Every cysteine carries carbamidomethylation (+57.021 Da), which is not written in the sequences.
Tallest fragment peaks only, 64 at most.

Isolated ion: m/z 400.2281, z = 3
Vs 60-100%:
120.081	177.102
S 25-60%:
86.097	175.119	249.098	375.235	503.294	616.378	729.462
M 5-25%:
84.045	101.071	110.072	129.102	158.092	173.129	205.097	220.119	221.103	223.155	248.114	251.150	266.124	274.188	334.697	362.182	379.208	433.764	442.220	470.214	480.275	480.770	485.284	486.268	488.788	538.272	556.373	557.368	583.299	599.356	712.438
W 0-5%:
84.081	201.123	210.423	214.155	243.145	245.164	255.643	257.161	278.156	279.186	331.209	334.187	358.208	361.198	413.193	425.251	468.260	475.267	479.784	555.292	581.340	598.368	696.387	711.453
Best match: GFQHLLQTVR
Estimated confidence: confident, 99%
Chemical formula: C54H87N17O14 | Calculated mass: 1197.6618 Da | Precursor mass error: +0.5 ppm | Cleavages seen: 8 of 9 | Order not shown by the fragments: G1-F2
Annotated peaks:
immonium Q-NH3	84.045
immonium L/I	86.097
immonium Q	101.071
immonium H	110.072
immonium F	120.081
y(1)-NH3	158.092
internal-TV-CO	173.129
y(1)	175.119
a(2)	177.102
internal-TV	201.123
b(2)	205.097
internal-HL-CO	223.155
y(4)-H2O^2	243.145
internal-HL	251.150
y(2)-NH3	257.161
internal-QH	266.124
y(2)	274.188
y(3)-NH3	358.208
y(3)	375.235
internal-QHL	379.208
internal-FQH	413.193
y(7)-NH3^2	425.251
y(7)^2	433.764
a(4)	442.220
b(4)	470.214
y(4)-H2O	485.284
y(4)-NH3	486.268
y(8)-H2O^2	488.788
y(4)	503.294
b(5)	583.299
y(5)-H2O	598.368
y(5)-NH3	599.356
y(5)	616.378
b(6)	696.387
y(6)-H2O	711.453
y(6)-NH3	712.438
y(6)	729.462

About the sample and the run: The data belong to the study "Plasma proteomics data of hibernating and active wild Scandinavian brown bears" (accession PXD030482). Source organism: Ursus arctos arctos. enzyme=trypsin. Fragment spectra were generated by HCD and measured on Q Exactive HF.